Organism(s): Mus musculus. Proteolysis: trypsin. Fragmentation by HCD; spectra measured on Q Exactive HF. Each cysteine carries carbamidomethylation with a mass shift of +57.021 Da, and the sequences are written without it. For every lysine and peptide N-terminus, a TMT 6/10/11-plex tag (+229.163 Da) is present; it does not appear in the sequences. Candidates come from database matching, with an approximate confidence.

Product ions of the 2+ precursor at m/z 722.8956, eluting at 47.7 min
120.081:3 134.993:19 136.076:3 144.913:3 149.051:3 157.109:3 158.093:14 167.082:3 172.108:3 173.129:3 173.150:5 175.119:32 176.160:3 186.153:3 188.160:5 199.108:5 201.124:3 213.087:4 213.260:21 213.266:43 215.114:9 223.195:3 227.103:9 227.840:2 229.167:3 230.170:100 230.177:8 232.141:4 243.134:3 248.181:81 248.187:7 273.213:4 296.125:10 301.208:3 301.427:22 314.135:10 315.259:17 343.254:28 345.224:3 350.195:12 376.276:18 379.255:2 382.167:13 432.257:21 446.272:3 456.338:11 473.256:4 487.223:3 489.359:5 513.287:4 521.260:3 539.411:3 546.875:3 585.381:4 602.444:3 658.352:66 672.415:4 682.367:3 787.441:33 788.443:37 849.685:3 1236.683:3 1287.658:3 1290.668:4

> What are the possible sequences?
LLESDPESIGR
Probability: 99%

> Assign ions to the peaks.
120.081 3 unknown
134.993 19 unknown
136.076 3 unknown
144.913 3 unknown
149.051 3 unknown
157.109 3 y1-H2O
158.093 14 y1-NH3
167.082 3 unknown
172.108 3 unknown
173.129 3 unknown
173.150 5 unknown
175.119 32 y1
176.160 3 unknown
186.153 3 unknown
188.160 5 unknown
199.108 5 unknown
201.124 3 unknown
213.087 4 unknown
213.260 21 unknown
213.266 43 unknown
215.114 9 y2-NH3
223.195 3 unknown
227.103 9 unknown
227.840 2 unknown
229.167 3 unknown
230.170 100 whole tag
230.177 8 unknown
232.141 4 y2
243.134 3 unknown
248.181 81 unknown
248.187 7 unknown
273.213 4 unknown
296.125 10 PES-H2O internal
301.208 3 unknown
301.427 22 unknown
314.135 10 PES internal
315.259 17 a1
343.254 28 b1
345.224 3 y3
350.195 12 unknown
376.276 18 unknown
379.255 2 unknown
382.167 13 unknown
432.257 21 y4
446.272 3 unknown
456.338 11 b2
473.256 4 unknown
487.223 3 unknown
489.359 5 unknown
513.287 4 unknown
521.260 3 unknown
539.411 3 unknown
546.875 3 unknown
585.381 4 b3
602.444 3 unknown
658.352 66 y6
672.415 4 b4
682.367 3 unknown
787.441 33 b5
788.443 37 unknown
849.685 3 unknown
1236.683 3 unknown
1287.658 3 unknown
1290.668 4 unknown

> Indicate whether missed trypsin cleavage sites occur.
No.

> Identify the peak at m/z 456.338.
The peak at m/z 456.338 comes from b2, that is, the first 2 residues (LL), charge 1+.

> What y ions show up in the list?
y1, y2, y3, y4 and y6.

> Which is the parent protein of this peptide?
CUB and Sushi multiple domains 2 (Csmd2, V9GX34), residues 3516 to 3526.